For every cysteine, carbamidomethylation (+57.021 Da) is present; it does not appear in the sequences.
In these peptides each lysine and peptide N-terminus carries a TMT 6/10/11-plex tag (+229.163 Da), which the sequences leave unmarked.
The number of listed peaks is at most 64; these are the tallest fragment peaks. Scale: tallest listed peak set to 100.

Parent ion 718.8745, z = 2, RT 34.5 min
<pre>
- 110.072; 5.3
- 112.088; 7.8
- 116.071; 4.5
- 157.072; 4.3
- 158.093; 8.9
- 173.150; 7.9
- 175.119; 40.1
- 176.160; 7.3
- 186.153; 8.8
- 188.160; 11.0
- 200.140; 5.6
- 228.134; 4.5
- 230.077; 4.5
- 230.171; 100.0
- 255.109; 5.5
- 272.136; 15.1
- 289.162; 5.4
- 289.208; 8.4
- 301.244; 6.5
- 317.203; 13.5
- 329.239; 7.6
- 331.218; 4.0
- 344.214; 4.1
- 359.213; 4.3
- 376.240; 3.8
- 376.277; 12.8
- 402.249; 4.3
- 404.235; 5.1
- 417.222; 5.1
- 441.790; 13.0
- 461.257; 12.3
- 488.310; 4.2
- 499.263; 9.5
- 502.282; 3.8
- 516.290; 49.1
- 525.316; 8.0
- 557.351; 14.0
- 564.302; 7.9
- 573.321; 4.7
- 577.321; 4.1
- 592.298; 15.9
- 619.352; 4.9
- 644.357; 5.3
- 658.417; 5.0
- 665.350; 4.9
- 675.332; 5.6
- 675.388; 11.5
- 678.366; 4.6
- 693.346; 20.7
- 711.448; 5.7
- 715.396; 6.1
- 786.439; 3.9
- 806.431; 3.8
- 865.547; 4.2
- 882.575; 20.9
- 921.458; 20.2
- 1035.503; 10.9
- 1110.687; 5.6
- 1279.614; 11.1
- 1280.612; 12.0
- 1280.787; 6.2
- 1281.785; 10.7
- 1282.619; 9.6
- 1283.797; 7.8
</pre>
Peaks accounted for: y1 175.119 | y2 289.162 | y3 402.249 | y4 516.290 | b1 317.203 | b2 404.235 | b3 461.257 | b4 592.298 | b5 693.346 | b6 806.431 | b7 921.458 | b8 1035.503 | y1-NH3 158.093 | y2-NH3 272.136 | y4-NH3 499.263 | b5-H2O 675.332 | a1 289.208 | a2 376.240 | a4 564.302 | a5 665.350 | R-NH3 immonium 112.088 | tag ion 230.171
ID: SSGMTLDNINR
Posterior probability: 99%
Competing matches: -
Chemical formula: C55[13C]4H102N17[15N]O21S; Error: +3.6 ppm; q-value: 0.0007; Species: Mus musculus; Cleavage: one end was not made by the enzyme; Residues the ladder does not order: none

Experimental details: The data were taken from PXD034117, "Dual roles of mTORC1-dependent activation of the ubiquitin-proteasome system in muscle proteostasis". The sample derives from Mus musculus. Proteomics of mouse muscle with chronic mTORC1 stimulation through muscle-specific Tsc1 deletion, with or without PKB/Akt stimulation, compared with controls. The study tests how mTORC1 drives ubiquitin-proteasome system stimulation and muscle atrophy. Conditions of this sample: material: skeletal muscle. The peptides come from proteins digested with trypsin. What were the spectra measured on? Q Exactive HF.